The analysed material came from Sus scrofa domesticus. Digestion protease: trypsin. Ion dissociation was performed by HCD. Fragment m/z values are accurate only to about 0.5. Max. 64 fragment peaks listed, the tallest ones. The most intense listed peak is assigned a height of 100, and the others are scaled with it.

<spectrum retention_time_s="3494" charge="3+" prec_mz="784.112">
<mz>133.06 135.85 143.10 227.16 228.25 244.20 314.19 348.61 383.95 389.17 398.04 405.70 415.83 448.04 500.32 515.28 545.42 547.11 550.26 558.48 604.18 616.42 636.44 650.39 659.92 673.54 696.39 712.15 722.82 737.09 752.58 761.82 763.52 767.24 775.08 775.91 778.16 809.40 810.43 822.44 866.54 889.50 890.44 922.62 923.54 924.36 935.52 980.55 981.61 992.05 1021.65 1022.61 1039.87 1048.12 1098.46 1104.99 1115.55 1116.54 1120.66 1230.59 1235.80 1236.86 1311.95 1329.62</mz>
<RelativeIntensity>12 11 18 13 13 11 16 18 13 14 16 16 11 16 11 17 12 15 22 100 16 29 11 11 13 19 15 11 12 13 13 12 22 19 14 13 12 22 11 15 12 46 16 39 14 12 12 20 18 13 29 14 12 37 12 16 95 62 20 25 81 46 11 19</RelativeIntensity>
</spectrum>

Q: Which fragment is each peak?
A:
  143.10 b2
  228.25 a3
  558.48 y9^2+
  673.54 y5
  696.39 b7
  737.09 y19^3+
  778.16 precursor-H2O^3+
  809.40 b8
  810.43 b8 iso1
  889.50 y7
  890.44 y7 iso1
  922.62 b9
  923.54 b9 iso1
  1021.65 b10
  1022.61 b10 iso1
  1048.12 y18^2+
  1115.55 y9
  1116.54 y9 iso1
  1120.66 b11
  1230.59 y10
  1235.80 b12
  1236.86 b12 iso1
  1329.62 y11

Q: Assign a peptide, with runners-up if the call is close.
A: AALNAVRLLVVDPETDERLQK (confident, 99%)

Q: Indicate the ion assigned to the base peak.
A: The signal at m/z 558.48 corresponds to y9^2+, namely the last 9 residues (PETDERLQK), charge 2+.

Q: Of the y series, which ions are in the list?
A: y5, y7, y9, y10, y11, y18 and y19.